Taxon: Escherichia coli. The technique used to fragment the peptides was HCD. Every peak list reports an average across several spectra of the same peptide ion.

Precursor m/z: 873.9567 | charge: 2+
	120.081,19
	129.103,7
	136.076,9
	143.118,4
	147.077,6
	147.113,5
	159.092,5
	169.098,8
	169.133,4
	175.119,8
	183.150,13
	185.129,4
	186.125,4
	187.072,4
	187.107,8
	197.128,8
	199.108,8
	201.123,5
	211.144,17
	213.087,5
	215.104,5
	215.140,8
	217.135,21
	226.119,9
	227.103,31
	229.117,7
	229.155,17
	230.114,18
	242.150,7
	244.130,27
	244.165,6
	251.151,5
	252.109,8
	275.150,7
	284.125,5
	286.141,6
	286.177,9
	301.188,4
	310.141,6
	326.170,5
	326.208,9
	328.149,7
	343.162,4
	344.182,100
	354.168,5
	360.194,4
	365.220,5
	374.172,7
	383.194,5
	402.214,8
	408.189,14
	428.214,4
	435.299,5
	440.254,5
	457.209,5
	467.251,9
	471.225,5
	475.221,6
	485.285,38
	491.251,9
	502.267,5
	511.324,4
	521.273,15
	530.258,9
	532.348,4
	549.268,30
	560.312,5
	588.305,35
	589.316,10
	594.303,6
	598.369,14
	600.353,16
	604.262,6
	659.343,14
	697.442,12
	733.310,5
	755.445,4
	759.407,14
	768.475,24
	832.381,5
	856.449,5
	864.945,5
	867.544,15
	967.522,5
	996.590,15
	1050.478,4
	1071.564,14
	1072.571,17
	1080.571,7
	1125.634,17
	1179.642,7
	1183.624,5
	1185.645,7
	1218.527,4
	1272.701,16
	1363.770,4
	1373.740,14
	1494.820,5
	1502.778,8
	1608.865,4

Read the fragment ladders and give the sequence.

For the precursor at m/z 873.9567 in charge state 2+, the neutral mass is 1745.899 Da.

Here is the y series, read from the C-terminus and starting from water plus a proton (19.018):
y1 175.119: +156.101 = R
y(n) 485.285: +310.166 = residues not identified by this step
y(n) 598.369: +113.084 = L/I
y(n) 697.442: +99.073 = V
y(n) 768.475: +71.033 = A
y(n) 867.544: +99.069 = V
y(n) 996.590: +129.046 = E
y(n) 1125.634: +129.044 = E
y(n) 1272.701: +147.067 = F
y(n) 1373.740: +101.039 = T
y(n) 1502.778: +129.038 = E
Subtracting the last y ion from MH+: 244.13 = maybe F + P, or L/I + M; order not shown

b series from the N-terminal end, starting value H+ (1.007):
b(n) 374.172: +373.165 = residues not identified by this step
b(n) 475.221: +101.049 = T
b(n) 1050.478: +575.257 = residues not identified by this step

Partial sequence: (244.13 Da)ETFEEVAVL(310.166 Da)R. I and L are not distinguished.

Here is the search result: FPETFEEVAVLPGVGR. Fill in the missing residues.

244.13 = FP (calculated 244.121)
310.166 = PGVG (calculated 310.164)
The whole peptide comes to 1745.899 Da, against 1745.899 measured.

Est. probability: 0.99
Explained peaks: 120.081 = immonium F; 175.119 = y1; 217.135 = a2; 310.141 = int. PET-H2O; 328.149 = int. PET; 374.172 = b3; 457.209 = b4-H2O; 475.221 = b4; 485.285 = y5; 598.369 = y6; 604.262 = int. PETFE; 697.442 = y7; 733.310 = int. PETFEE; 768.475 = y8; 864.945 = prec-H2O^2; 867.544 = y9; 996.590 = y10; 1050.478 = b9; 1125.634 = y11; 1272.701 = y12; 1373.740 = y13; 1502.778 = y14